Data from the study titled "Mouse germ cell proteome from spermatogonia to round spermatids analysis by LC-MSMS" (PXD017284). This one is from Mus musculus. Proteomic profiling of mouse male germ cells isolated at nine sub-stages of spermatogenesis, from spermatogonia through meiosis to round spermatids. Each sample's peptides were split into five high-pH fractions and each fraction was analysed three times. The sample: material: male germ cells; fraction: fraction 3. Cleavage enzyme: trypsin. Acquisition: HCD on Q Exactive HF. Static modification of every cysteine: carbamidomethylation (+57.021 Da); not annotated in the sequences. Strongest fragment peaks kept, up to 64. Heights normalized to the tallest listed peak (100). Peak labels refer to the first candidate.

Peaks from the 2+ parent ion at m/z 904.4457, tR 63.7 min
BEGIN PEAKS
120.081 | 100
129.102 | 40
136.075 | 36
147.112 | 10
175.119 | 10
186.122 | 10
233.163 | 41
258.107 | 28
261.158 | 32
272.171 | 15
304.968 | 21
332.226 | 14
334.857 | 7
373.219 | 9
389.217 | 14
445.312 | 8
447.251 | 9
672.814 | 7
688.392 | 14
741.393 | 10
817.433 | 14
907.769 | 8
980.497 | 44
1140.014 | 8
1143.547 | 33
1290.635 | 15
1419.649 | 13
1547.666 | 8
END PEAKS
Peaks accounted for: 147.112 (y1), 332.226 (y3), 445.312 (y4), 688.392 (y6), 817.433 (y7), 980.497 (y8), 1143.547 (y9), 1290.635 (y10), 1419.649 (y11), 261.158 (b2), 389.217 (b3), 129.102 (y1-H2O), 233.163 (a2), 186.122 (GK internal), 258.107 (QE internal), 120.081 (imm. F), 136.075 (imm. Y)
Matches:
#1 FLQEFYYENELGKK, probability 99%
Molecular formula: C86H122N18O25
Monoisotopic mass: 1806.8829 Da
Observed mass: 1806.877 Da